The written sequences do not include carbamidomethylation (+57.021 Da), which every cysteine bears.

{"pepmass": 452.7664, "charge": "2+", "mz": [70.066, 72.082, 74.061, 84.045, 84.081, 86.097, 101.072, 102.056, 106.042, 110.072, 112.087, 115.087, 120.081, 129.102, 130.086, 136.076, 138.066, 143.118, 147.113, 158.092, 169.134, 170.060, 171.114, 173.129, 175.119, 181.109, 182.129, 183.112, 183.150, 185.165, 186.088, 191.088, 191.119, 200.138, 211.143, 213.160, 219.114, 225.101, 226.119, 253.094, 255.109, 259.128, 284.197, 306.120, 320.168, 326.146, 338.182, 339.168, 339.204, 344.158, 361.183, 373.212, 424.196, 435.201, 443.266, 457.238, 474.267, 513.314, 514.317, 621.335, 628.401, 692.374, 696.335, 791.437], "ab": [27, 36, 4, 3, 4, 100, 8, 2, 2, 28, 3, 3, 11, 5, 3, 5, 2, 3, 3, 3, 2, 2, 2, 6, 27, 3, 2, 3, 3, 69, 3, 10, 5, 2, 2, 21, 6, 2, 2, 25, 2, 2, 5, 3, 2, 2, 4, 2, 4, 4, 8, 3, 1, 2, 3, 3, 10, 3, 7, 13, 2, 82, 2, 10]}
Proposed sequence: LVAFLGER
Assignment confidence: confident, 99%
Formula: C42H69N11O11
Monoisotopic mass: 903.5178 Da
Precursor mass error: +0.5 ppm
Explained intensity: 68%
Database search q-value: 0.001
Taxon: Streptomyces rimosus
Residues whose order the peaks leave open: G6-E7
Ion assignments: 72.082 (imm(V)), 84.045 (imm(E-H2O)), 86.097 (imm(L/I)), 102.056 (imm(E)), 112.087 (imm(R-NH3)), 120.081 (imm(F)), 143.118 (internal VA-CO), 158.092 (y1-NH3), 171.114 (internal VA), 175.119 (y1), 185.165 (a2), 191.119 (internal AF-CO), 213.160 (b2), 219.114 (internal AF), 284.197 (b3), 344.158 (y3-NH3), 361.183 (y3), 457.238 (y4-NH3), 474.267 (y4), 621.335 (y5), 692.374 (y6), 791.437 (y7)

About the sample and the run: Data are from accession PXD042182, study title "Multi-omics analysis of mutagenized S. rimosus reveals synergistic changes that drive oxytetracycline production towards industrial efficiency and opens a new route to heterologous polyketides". organism=Streptomyces rimosus subsp. rimosus. Sample conditions: material: cells. The digest was prepared with trypsin. Acquisition instrument: Q Exactive HF. Fragment m/z values are singly charged equivalents where a charge could be assigned, and as recorded otherwise.